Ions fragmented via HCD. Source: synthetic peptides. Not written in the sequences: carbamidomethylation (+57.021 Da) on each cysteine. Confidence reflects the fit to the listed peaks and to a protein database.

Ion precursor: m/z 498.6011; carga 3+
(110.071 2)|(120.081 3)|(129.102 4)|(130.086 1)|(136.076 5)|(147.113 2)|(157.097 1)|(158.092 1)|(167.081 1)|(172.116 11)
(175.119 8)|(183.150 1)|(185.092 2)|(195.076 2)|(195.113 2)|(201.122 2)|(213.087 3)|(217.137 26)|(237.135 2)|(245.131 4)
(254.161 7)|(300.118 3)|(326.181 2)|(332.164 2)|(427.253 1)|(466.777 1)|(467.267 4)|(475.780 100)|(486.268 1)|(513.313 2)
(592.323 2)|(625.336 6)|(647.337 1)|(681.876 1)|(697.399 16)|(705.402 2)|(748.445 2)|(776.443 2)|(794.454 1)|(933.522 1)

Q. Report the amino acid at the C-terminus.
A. Arginine [R].

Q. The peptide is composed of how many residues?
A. Its length is 14 residues.

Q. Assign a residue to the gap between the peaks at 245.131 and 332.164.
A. The separation is 87.033, consistent with serine (S) at residue mass 87.032.

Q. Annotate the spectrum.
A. 175.119 [y1], 513.313 [y5], 697.399 [y7], 427.253 [y8 2+], 475.780 [y9 2+], 625.336 [y12 2+], 681.876 [y13 2+], 245.131 [b2], 332.164 [b3], 158.092 [y1-NH3], 933.522 [y9-NH3], 466.777 [y9-H2O 2+], 467.267 [y9-NH3 2+], 217.137 [a2], 157.097 [int(SP-CO)], 167.081 [int(SP-H2O)], 185.092 [int(SP)], 201.122 [int(IS)], 213.087 [int(PD)], 254.161 [int(PR)], 300.118 [int(SPD)], 592.323 [int(PRPSPG)]

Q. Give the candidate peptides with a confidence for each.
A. MISPDPRPSPGLAR 99%

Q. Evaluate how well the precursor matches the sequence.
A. Computed m/z 498.6013, giving -0.4 ppm error.